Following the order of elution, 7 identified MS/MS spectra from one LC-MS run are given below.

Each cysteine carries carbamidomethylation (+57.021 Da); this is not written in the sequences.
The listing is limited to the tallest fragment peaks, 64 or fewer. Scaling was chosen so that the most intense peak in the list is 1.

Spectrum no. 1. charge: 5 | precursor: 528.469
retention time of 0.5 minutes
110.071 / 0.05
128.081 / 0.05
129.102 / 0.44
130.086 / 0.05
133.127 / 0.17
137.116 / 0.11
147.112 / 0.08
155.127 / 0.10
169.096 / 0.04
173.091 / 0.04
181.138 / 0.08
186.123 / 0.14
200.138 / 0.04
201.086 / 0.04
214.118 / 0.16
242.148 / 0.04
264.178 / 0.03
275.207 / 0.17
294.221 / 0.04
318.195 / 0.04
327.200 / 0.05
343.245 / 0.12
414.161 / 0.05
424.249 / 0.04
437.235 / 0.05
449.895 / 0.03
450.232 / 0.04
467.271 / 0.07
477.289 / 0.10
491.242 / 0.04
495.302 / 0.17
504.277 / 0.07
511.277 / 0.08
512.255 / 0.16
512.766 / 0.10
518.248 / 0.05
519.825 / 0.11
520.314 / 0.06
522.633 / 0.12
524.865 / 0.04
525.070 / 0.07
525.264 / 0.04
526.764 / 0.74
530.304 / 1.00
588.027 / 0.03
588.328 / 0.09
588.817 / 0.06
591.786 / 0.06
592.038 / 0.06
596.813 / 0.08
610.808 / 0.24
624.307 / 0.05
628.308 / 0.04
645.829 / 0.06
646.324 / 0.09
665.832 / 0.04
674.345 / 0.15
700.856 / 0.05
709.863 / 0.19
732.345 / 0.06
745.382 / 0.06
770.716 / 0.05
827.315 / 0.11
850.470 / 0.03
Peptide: KAEGGGGGGRPGAPAAGDGKTEQKGGDKK (0.90)
Calculated mass: 2637.3219 Da
Share of listed intensity explained: 43%
Cleavages seen: 12 of 28
Protein: Heterogeneous nuclear ribonucleoprotein U (HNRNPU, Q00839)
Protein positions: 215-243
Taxon: Homo sapiens
Order taken from the database: K1-A2, G4-G12, G19-K24, G25-D27
Ions assigned:
110.071 / 0.05 <none>
128.081 / 0.05 <none>
129.102 / 0.44 <y1-H2O>
130.086 / 0.05 <y1-NH3>
133.127 / 0.17 <none>
137.116 / 0.11 <none>
147.112 / 0.08 <y1>
155.127 / 0.10 <none>
169.096 / 0.04 <none>
173.091 / 0.04 <none>
181.138 / 0.08 <none>
186.123 / 0.14 <none>
200.138 / 0.04 <b2>
201.086 / 0.04 <none>
214.118 / 0.16 <none>
242.148 / 0.04 <none>
264.178 / 0.03 <none>
275.207 / 0.17 <y2>
294.221 / 0.04 <none>
318.195 / 0.04 <none>
327.200 / 0.05 <none>
343.245 / 0.12 <none>
414.161 / 0.05 <none>
424.249 / 0.04 <none>
437.235 / 0.05 <none>
449.895 / 0.03 <y13 3+>
450.232 / 0.04 <b17 3+>
467.271 / 0.07 <none>
477.289 / 0.10 <none>
491.242 / 0.04 <b12 2+>
495.302 / 0.17 <none>
504.277 / 0.07 <y5>
511.277 / 0.08 <none>
512.255 / 0.16 <none>
512.766 / 0.10 <none>
518.248 / 0.05 <b13-NH3 2+>
519.825 / 0.11 <none>
520.314 / 0.06 <none>
522.633 / 0.12 <none>
524.865 / 0.04 <p-H2O 5+>
525.070 / 0.07 <p-NH3 5+>
525.264 / 0.04 <none>
526.764 / 0.74 <b13 2+>
530.304 / 1.00 <none>
588.027 / 0.03 <none>
588.328 / 0.09 <y11 2+>
588.817 / 0.06 <none>
591.786 / 0.06 <none>
592.038 / 0.06 <none>
596.813 / 0.08 <none>
610.808 / 0.24 <b15 2+>
624.307 / 0.05 <none>
628.308 / 0.04 <none>
645.829 / 0.06 <y12 2+>
646.324 / 0.09 <b16 2+>
665.832 / 0.04 <b17-H2O 2+>
674.345 / 0.15 <y13 2+>
700.856 / 0.05 <y14-H2O 2+>
709.863 / 0.19 <y14 2+>
732.345 / 0.06 <b18 2+>
745.382 / 0.06 <y15 2+>
770.716 / 0.05 <y26 3+>
827.315 / 0.11 <none>
850.470 / 0.03 <none>

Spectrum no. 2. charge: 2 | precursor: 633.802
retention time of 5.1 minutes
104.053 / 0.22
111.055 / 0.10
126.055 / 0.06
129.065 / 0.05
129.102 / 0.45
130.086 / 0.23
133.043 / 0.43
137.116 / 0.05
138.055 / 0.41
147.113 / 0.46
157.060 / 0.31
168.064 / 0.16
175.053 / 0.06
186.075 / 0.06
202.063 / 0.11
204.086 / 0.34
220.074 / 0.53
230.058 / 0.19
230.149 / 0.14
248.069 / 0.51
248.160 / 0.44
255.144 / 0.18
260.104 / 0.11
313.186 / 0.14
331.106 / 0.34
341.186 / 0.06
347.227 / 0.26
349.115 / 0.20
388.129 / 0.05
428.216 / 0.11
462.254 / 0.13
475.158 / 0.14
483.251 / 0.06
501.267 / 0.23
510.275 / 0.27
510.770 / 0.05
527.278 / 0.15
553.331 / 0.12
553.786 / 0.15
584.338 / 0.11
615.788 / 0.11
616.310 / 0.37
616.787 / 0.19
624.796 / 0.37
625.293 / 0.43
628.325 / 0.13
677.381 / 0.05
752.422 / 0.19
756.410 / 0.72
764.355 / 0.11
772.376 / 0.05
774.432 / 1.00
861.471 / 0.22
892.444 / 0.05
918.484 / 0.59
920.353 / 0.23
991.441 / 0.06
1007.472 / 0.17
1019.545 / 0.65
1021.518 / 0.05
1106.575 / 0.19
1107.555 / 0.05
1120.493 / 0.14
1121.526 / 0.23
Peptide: CSTGSPSKDVTK (0.99)
Calculated mass: 1265.5922 Da
Share of listed intensity explained: 64%
Cleavages seen: 10 of 11
Protein: Centrosomal protein of 170 kDa (CEP170, Q5SW79)
Protein positions: 967-978
Taxon: Homo sapiens
Order taken from the database: S7-K8
Ions assigned:
104.053 / 0.22 <none>
111.055 / 0.10 <none>
126.055 / 0.06 <none>
129.065 / 0.05 <none>
129.102 / 0.45 <y1-H2O>
130.086 / 0.23 <y1-NH3>
133.043 / 0.43 <a1>
137.116 / 0.05 <none>
138.055 / 0.41 <none>
147.113 / 0.46 <y1>
157.060 / 0.31 <none>
168.064 / 0.16 <none>
175.053 / 0.06 <none>
186.075 / 0.06 <none>
202.063 / 0.11 <none>
204.086 / 0.34 <none>
220.074 / 0.53 <a2>
230.058 / 0.19 <b2-H2O>
230.149 / 0.14 <y2-H2O>
248.069 / 0.51 <b2>
248.160 / 0.44 <y2>
255.144 / 0.18 <none>
260.104 / 0.11 <none>
313.186 / 0.14 <int PSK>
331.106 / 0.34 <b3-H2O>
341.186 / 0.06 <none>
347.227 / 0.26 <y3>
349.115 / 0.20 <b3>
388.129 / 0.05 <b4-H2O>
428.216 / 0.11 <int PSKD>
462.254 / 0.13 <y4>
475.158 / 0.14 <b5-H2O>
483.251 / 0.06 <none>
501.267 / 0.23 <y10-H2O 2+>
510.275 / 0.27 <y10 2+>
510.770 / 0.05 <none>
527.278 / 0.15 <int PSKDV>
553.331 / 0.12 <none>
553.786 / 0.15 <y11 2+>
584.338 / 0.11 <none>
615.788 / 0.11 <none>
616.310 / 0.37 <none>
616.787 / 0.19 <none>
624.796 / 0.37 <p-H2O 2+>
625.293 / 0.43 <p-NH3 2+>
628.325 / 0.13 <int PSKDVT>
677.381 / 0.05 <y6>
752.422 / 0.19 <none>
756.410 / 0.72 <none>
764.355 / 0.11 <none>
772.376 / 0.05 <none>
774.432 / 1.00 <y7>
861.471 / 0.22 <y8>
892.444 / 0.05 <none>
918.484 / 0.59 <y9>
920.353 / 0.23 <none>
991.441 / 0.06 <none>
1007.472 / 0.17 <none>
1019.545 / 0.65 <y10>
1021.518 / 0.05 <none>
1106.575 / 0.19 <y11>
1107.555 / 0.05 <none>
1120.493 / 0.14 <b11>
1121.526 / 0.23 <none>

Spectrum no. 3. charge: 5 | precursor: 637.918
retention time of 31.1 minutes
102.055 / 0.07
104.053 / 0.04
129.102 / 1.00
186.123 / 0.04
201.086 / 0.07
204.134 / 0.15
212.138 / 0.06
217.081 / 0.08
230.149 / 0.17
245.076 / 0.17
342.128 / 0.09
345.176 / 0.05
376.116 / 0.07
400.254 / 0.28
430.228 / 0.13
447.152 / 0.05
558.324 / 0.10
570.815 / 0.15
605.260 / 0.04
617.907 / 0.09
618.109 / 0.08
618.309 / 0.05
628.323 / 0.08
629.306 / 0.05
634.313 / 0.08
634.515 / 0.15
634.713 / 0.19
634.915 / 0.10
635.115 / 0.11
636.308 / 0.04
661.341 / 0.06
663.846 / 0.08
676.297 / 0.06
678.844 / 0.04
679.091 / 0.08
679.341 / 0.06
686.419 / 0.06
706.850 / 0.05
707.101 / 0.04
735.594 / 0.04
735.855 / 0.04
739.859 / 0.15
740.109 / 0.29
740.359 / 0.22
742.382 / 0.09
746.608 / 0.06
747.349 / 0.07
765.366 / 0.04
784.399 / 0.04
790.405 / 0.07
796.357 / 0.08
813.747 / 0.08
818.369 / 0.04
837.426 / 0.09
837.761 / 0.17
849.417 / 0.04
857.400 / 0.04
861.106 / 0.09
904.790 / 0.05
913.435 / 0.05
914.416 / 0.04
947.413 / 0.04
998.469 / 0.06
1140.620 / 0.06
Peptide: TKDEMAAAEEKVGKNEQGEPEDLKKPEGK (0.99)
Calculated mass: 3184.5558 Da
Share of listed intensity explained: 66%
Cleavages seen: 18 of 28
Protein: E3 ubiquitin-protein ligase RNF213 (RNF213, Q63HN8)
Protein positions: 317-345
Taxon: Homo sapiens
Order taken from the database: T1-K2, E10-K11, G13-K14, N15-Q17, G18-E19, P20-D22, P26-E27, G28-K29
Ions assigned:
102.055 / 0.07 <imm(E)>
104.053 / 0.04 <imm(M)>
129.102 / 1.00 <y1-H2O>
186.123 / 0.04 <y2-H2O>
201.086 / 0.07 <none>
204.134 / 0.15 <y2>
212.138 / 0.06 <b2-H2O>
217.081 / 0.08 <none>
230.149 / 0.17 <b2>
245.076 / 0.17 <none>
342.128 / 0.09 <int PED>
345.176 / 0.05 <b3>
376.116 / 0.07 <int DEM>
400.254 / 0.28 <y7 2+>
430.228 / 0.13 <y4>
447.152 / 0.05 <int DEMA>
558.324 / 0.10 <y5>
570.815 / 0.15 <y10 2+>
605.260 / 0.04 <b5>
617.907 / 0.09 <none>
618.109 / 0.08 <none>
618.309 / 0.05 <none>
628.323 / 0.08 <y17 3+>
629.306 / 0.05 <none>
634.313 / 0.08 <p-H2O 5+>
634.515 / 0.15 <p-NH3 5+>
634.713 / 0.19 <p-NH3 5+ iso1>
634.915 / 0.10 <p-NH3 5+ iso2>
635.115 / 0.11 <p-NH3 5+ iso3>
636.308 / 0.04 <none>
661.341 / 0.06 <y18 3+>
663.846 / 0.08 <y12 2+>
676.297 / 0.06 <b6>
678.844 / 0.04 <none>
679.091 / 0.08 <none>
679.341 / 0.06 <none>
686.419 / 0.06 <y6>
706.850 / 0.05 <none>
707.101 / 0.04 <none>
735.594 / 0.04 <none>
735.855 / 0.04 <none>
739.859 / 0.15 <none>
740.109 / 0.29 <none>
740.359 / 0.22 <none>
742.382 / 0.09 <none>
746.608 / 0.06 <none>
747.349 / 0.07 <none>
765.366 / 0.04 <none>
784.399 / 0.04 <none>
790.405 / 0.07 <none>
796.357 / 0.08 <b22 3+>
813.747 / 0.08 <y22 3+>
818.369 / 0.04 <b8>
837.426 / 0.09 <y23 3+>
837.761 / 0.17 <y23 3+ iso1>
849.417 / 0.04 <y15 2+>
857.400 / 0.04 <b16-H2O 2+>
861.106 / 0.09 <y24 3+>
904.790 / 0.05 <y25 3+>
913.435 / 0.05 <none>
914.416 / 0.04 <none>
947.413 / 0.04 <b9>
998.469 / 0.06 <none>
1140.620 / 0.06 <y10>

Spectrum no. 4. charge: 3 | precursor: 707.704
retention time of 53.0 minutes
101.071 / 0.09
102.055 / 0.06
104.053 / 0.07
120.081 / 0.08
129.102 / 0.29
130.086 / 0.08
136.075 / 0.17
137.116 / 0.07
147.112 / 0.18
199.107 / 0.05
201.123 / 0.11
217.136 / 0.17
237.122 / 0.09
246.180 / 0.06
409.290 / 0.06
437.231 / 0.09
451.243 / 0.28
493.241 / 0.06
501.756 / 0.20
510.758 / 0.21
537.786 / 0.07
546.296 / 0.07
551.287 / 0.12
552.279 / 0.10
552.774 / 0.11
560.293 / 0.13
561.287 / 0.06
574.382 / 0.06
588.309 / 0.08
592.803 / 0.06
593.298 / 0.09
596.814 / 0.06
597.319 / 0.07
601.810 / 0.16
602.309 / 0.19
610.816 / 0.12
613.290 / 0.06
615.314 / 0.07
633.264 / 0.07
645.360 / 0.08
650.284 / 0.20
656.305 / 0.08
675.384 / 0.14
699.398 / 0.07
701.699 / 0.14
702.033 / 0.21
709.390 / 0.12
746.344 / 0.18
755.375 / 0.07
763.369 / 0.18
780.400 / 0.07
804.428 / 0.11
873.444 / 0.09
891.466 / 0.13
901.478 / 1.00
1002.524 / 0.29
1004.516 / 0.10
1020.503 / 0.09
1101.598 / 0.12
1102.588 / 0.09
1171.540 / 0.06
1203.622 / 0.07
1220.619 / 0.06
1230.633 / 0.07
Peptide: QSYRDLKEVTPEGLQMVK (0.99)
Calculated mass: 2120.0936 Da
Share of listed intensity explained: 73%
Cleavages seen: 10 of 17
Protein: Bifunctional phosphoribosylaminoimidazole carboxylase/phosphoribosylaminoimidazole succinocarboxamide synthetase (PAICS, P22234)
Protein positions: 229-246
Taxon: Homo sapiens
Order taken from the database: Q1-D5, G13-M16
Ions assigned:
101.071 / 0.09 <a1>
102.055 / 0.06 <imm(E)>
104.053 / 0.07 <imm(M)>
120.081 / 0.08 <none>
129.102 / 0.29 <y1-H2O>
130.086 / 0.08 <y1-NH3>
136.075 / 0.17 <imm(Y)>
137.116 / 0.07 <none>
147.112 / 0.18 <y1>
199.107 / 0.05 <int TP>
201.123 / 0.11 <int VT>
217.136 / 0.17 <none>
237.122 / 0.09 <none>
246.180 / 0.06 <y2>
409.290 / 0.06 <none>
437.231 / 0.09 <b7-H2O 2+>
451.243 / 0.28 <y8 2+>
493.241 / 0.06 <none>
501.756 / 0.20 <b8-H2O 2+>
510.758 / 0.21 <b8 2+>
537.786 / 0.07 <none>
546.296 / 0.07 <none>
551.287 / 0.12 <b9-H2O 2+>
552.279 / 0.10 <none>
552.774 / 0.11 <none>
560.293 / 0.13 <b9 2+>
561.287 / 0.06 <none>
574.382 / 0.06 <none>
588.309 / 0.08 <none>
592.803 / 0.06 <none>
593.298 / 0.09 <none>
596.814 / 0.06 <none>
597.319 / 0.07 <none>
601.810 / 0.16 <b10-H2O 2+>
602.309 / 0.19 <b10-NH3 2+>
610.816 / 0.12 <b10 2+>
613.290 / 0.06 <none>
615.314 / 0.07 <none>
633.264 / 0.07 <b5-NH3>
645.360 / 0.08 <none>
650.284 / 0.20 <b5>
656.305 / 0.08 <int PEGLQM>
675.384 / 0.14 <y6>
699.398 / 0.07 <none>
701.699 / 0.14 <p-H2O 3+>
702.033 / 0.21 <p-NH3 3+>
709.390 / 0.12 <none>
746.344 / 0.18 <b6-NH3>
755.375 / 0.07 <none>
763.369 / 0.18 <b6>
780.400 / 0.07 <none>
804.428 / 0.11 <y7>
873.444 / 0.09 <b7-H2O>
891.466 / 0.13 <b7>
901.478 / 1.00 <y8>
1002.524 / 0.29 <y9>
1004.516 / 0.10 <none>
1020.503 / 0.09 <b8>
1101.598 / 0.12 <y10>
1102.588 / 0.09 <none>
1171.540 / 0.06 <none>
1203.622 / 0.07 <none>
1220.619 / 0.06 <b10>
1230.633 / 0.07 <y11>

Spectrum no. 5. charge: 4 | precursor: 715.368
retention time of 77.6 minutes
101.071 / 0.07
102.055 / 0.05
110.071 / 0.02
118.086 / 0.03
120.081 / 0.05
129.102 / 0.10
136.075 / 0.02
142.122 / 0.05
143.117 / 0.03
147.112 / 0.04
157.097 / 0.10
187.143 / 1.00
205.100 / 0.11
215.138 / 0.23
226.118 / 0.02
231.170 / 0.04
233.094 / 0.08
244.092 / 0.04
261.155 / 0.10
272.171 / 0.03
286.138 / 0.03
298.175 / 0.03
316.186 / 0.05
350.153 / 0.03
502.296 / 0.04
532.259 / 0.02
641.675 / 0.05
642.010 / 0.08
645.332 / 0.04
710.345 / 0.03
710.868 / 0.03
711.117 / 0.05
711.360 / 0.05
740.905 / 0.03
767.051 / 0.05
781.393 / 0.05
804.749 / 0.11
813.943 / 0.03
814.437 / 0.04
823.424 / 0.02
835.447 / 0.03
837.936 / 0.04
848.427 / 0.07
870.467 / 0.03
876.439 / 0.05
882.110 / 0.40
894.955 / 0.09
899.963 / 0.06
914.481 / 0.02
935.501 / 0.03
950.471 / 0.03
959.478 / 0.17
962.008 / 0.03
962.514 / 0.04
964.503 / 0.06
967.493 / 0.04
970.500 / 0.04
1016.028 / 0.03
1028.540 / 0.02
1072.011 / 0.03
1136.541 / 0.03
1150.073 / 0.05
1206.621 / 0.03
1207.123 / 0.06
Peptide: TITMLDEQKEQLNRIEEGLDQINK (0.90)
Calculated mass: 2857.4491 Da
Share of listed intensity explained: 64%
Cleavages seen: 10 of 23
Protein: Synaptosomal-associated protein 23 (SNAP23, O00161)
Protein positions: 41-64
Taxon: Homo sapiens
Order taken from the database: T1-I2, D6-K9, Q11-G18, L19-D20, Q21-I22
Ions assigned:
101.071 / 0.07 <imm(Q)>
102.055 / 0.05 <imm(E)>
110.071 / 0.02 <none>
118.086 / 0.03 <none>
120.081 / 0.05 <none>
129.102 / 0.10 <y1-H2O>
136.075 / 0.02 <none>
142.122 / 0.05 <none>
143.117 / 0.03 <none>
147.112 / 0.04 <y1>
157.097 / 0.10 <none>
187.143 / 1.00 <a2>
205.100 / 0.11 <int TM-CO>
215.138 / 0.23 <b2>
226.118 / 0.02 <none>
231.170 / 0.04 <none>
233.094 / 0.08 <int TM>
244.092 / 0.04 <int DQ>
261.155 / 0.10 <y2>
272.171 / 0.03 <none>
286.138 / 0.03 <int GLD>
298.175 / 0.03 <b3-H2O>
316.186 / 0.05 <b3>
350.153 / 0.03 <none>
502.296 / 0.04 <y4>
532.259 / 0.02 <none>
641.675 / 0.05 <none>
642.010 / 0.08 <none>
645.332 / 0.04 <none>
710.345 / 0.03 <b18 3+>
710.868 / 0.03 <p-H2O 4+>
711.117 / 0.05 <p-NH3 4+>
711.360 / 0.05 <none>
740.905 / 0.03 <none>
767.051 / 0.05 <y19 3+>
781.393 / 0.05 <none>
804.749 / 0.11 <y20 3+>
813.943 / 0.03 <none>
814.437 / 0.04 <none>
823.424 / 0.02 <none>
835.447 / 0.03 <y14 2+>
837.936 / 0.04 <none>
848.427 / 0.07 <y21 3+>
870.467 / 0.03 <none>
876.439 / 0.05 <none>
882.110 / 0.40 <y22 3+>
894.955 / 0.09 <none>
899.963 / 0.06 <y15 2+>
914.481 / 0.02 <none>
935.501 / 0.03 <none>
950.471 / 0.03 <none>
959.478 / 0.17 <none>
962.008 / 0.03 <none>
962.514 / 0.04 <none>
964.503 / 0.06 <none>
967.493 / 0.04 <none>
970.500 / 0.04 <none>
1016.028 / 0.03 <none>
1028.540 / 0.02 <none>
1072.011 / 0.03 <none>
1136.541 / 0.03 <none>
1150.073 / 0.05 <y19 2+>
1206.621 / 0.03 <y20 2+>
1207.123 / 0.06 <y20 2+ iso1>

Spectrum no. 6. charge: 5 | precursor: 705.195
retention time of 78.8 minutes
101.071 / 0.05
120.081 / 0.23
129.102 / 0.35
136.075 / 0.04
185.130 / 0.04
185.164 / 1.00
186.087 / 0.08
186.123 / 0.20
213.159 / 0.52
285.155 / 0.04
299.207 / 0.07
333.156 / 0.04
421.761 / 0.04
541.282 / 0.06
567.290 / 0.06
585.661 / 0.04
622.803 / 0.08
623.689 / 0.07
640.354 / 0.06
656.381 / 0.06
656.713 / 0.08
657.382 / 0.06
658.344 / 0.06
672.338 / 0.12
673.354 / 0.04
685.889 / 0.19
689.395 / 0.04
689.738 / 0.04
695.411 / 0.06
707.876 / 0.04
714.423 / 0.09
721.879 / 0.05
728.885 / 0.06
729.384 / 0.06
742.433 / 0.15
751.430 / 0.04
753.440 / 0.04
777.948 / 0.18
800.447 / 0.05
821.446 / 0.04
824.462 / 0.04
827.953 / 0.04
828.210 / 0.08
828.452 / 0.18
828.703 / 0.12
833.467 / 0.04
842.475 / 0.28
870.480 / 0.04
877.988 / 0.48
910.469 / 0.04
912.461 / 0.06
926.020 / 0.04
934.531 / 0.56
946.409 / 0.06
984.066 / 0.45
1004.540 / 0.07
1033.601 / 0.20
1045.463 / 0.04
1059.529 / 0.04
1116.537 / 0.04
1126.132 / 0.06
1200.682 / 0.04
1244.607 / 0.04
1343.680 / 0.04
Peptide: LVLGKPLGEGCFGQVVLAEAIGLDKDKPNRVTK (0.90)
Calculated mass: 3520.9440 Da
Share of listed intensity explained: 77%
Cleavages seen: 15 of 32
Protein: Fibroblast growth factor receptor 1 (FGFR1, P11362)
Protein positions: 478-510
Taxon: Homo sapiens
Order taken from the database: L1-V2, L3-K5, P6-F12, G13-Q14, D24-D26, P28-K33
Ions assigned:
101.071 / 0.05 <imm(Q)>
120.081 / 0.23 <imm(F)>
129.102 / 0.35 <y1-H2O>
136.075 / 0.04 <none>
185.130 / 0.04 <int LA>
185.164 / 1.00 <a2>
186.087 / 0.08 <int GQ>
186.123 / 0.20 <int GK>
213.159 / 0.52 <b2>
285.155 / 0.04 <int GQV>
299.207 / 0.07 <int LGK>
333.156 / 0.04 <int FGQ>
421.761 / 0.04 <y7 2+>
541.282 / 0.06 <none>
567.290 / 0.06 <none>
585.661 / 0.04 <y16 3+>
622.803 / 0.08 <none>
623.689 / 0.07 <none>
640.354 / 0.06 <none>
656.381 / 0.06 <y18 3+>
656.713 / 0.08 <y18 3+ iso1>
657.382 / 0.06 <y11 2+>
658.344 / 0.06 <none>
672.338 / 0.12 <none>
673.354 / 0.04 <none>
685.889 / 0.19 <y12 2+>
689.395 / 0.04 <y19 3+>
689.738 / 0.04 <none>
695.411 / 0.06 <none>
707.876 / 0.04 <none>
714.423 / 0.09 <y6>
721.879 / 0.05 <none>
728.885 / 0.06 <b14 2+>
729.384 / 0.06 <b14 2+ iso1>
742.433 / 0.15 <y13 2+>
751.430 / 0.04 <none>
753.440 / 0.04 <none>
777.948 / 0.18 <y14 2+>
800.447 / 0.05 <none>
821.446 / 0.04 <none>
824.462 / 0.04 <none>
827.953 / 0.04 <b16 2+>
828.210 / 0.08 <none>
828.452 / 0.18 <none>
828.703 / 0.12 <none>
833.467 / 0.04 <y15-H2O 2+>
842.475 / 0.28 <y15 2+>
870.480 / 0.04 <none>
877.988 / 0.48 <y16 2+>
910.469 / 0.04 <none>
912.461 / 0.06 <none>
926.020 / 0.04 <y17-NH3 2+>
934.531 / 0.56 <y17 2+>
946.409 / 0.06 <none>
984.066 / 0.45 <y18 2+>
1004.540 / 0.07 <y28 3+>
1033.601 / 0.20 <y19 2+>
1045.463 / 0.04 <none>
1059.529 / 0.04 <none>
1116.537 / 0.04 <none>
1126.132 / 0.06 <y21 2+>
1200.682 / 0.04 <y10>
1244.607 / 0.04 <none>
1343.680 / 0.04 <none>

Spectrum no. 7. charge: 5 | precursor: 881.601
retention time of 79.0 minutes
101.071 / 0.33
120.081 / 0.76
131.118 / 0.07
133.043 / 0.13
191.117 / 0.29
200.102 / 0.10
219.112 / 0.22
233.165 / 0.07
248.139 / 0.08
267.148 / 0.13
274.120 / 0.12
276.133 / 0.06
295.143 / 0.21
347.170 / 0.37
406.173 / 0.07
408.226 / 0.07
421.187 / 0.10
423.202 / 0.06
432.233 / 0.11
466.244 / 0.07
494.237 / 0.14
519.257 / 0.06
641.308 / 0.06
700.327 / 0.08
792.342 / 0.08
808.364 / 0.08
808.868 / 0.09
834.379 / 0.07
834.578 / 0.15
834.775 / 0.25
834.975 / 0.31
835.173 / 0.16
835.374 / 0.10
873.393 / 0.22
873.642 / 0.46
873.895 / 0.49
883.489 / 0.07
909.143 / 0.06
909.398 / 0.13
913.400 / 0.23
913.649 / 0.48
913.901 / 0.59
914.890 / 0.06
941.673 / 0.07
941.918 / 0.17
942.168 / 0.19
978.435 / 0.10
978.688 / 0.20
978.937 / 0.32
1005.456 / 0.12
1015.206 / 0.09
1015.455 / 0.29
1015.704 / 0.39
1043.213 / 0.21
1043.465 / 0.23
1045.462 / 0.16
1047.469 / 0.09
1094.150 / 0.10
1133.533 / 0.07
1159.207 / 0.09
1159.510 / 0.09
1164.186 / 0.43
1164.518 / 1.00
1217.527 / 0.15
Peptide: FAQFFLCPLFDESCKDREVNAVDSEHEKNVMNDAWR (0.90)
Calculated mass: 4402.9834 Da
Share of listed intensity explained: 44%
Cleavages seen: 14 of 35
Protein: Insulin-degrading enzyme (IDE, P14735)
Protein positions: 165-200
Taxon: Homo sapiens
Order taken from the database: F1-A2, P8-L9, F10-N20, A21-D23, S24-E25, H26-E27, N29-V30, M31-D33, A34-R36
Ions assigned:
101.071 / 0.33 <imm(Q)>
120.081 / 0.76 <imm(F)>
131.118 / 0.07 <none>
133.043 / 0.13 <imm(C(cam))>
191.117 / 0.29 <a2>
200.102 / 0.10 <none>
219.112 / 0.22 <b2>
233.165 / 0.07 <none>
248.139 / 0.08 <none>
267.148 / 0.13 <none>
274.120 / 0.12 <none>
276.133 / 0.06 <none>
295.143 / 0.21 <none>
347.170 / 0.37 <b3>
406.173 / 0.07 <none>
408.226 / 0.07 <int FFL>
421.187 / 0.10 <int FLC>
423.202 / 0.06 <int QFF>
432.233 / 0.11 <y3>
466.244 / 0.07 <a4>
494.237 / 0.14 <b4>
519.257 / 0.06 <none>
641.308 / 0.06 <b5>
700.327 / 0.08 <y11 2+>
792.342 / 0.08 <y6>
808.364 / 0.08 <y13 2+>
808.868 / 0.09 <y13 2+ iso1>
834.379 / 0.07 <none>
834.578 / 0.15 <none>
834.775 / 0.25 <none>
834.975 / 0.31 <none>
835.173 / 0.16 <none>
835.374 / 0.10 <b20 3+>
873.393 / 0.22 <y7-H2O>
873.642 / 0.46 <none>
873.895 / 0.49 <none>
883.489 / 0.07 <none>
909.143 / 0.06 <none>
909.398 / 0.13 <none>
913.400 / 0.23 <none>
913.649 / 0.48 <none>
913.901 / 0.59 <none>
914.890 / 0.06 <none>
941.673 / 0.07 <none>
941.918 / 0.17 <y16-H2O 2+>
942.168 / 0.19 <none>
978.435 / 0.10 <none>
978.688 / 0.20 <none>
978.937 / 0.32 <none>
1005.456 / 0.12 <y8>
1015.206 / 0.09 <none>
1015.455 / 0.29 <none>
1015.704 / 0.39 <none>
1043.213 / 0.21 <none>
1043.465 / 0.23 <none>
1045.462 / 0.16 <none>
1047.469 / 0.09 <none>
1094.150 / 0.10 <y27 3+>
1133.533 / 0.07 <y9>
1159.207 / 0.09 <none>
1159.510 / 0.09 <none>
1164.186 / 0.43 <y29 3+>
1164.518 / 1.00 <y29 3+ iso1>
1217.527 / 0.15 <y30 3+>

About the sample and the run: The sample originates from Homo sapiens. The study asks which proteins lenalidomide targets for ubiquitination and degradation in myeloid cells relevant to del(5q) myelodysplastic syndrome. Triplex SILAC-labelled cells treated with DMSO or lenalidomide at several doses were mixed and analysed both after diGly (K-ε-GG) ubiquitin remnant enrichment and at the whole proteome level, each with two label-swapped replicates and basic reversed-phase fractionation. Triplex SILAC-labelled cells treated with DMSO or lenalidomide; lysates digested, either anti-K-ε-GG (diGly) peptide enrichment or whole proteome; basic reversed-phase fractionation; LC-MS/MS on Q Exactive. Experimental condition: extract: whole proteome; method: triplex SILAC (light/medium/heavy), basic reversed-phase fractionation, Q Exactive; silac mix: light lenalidomide 1 uM, medium lenalidomide 10 uM, heavy DMSO; fraction: 06. Digestion was done with trypsin. Tandem mass spectra were obtained by HCD.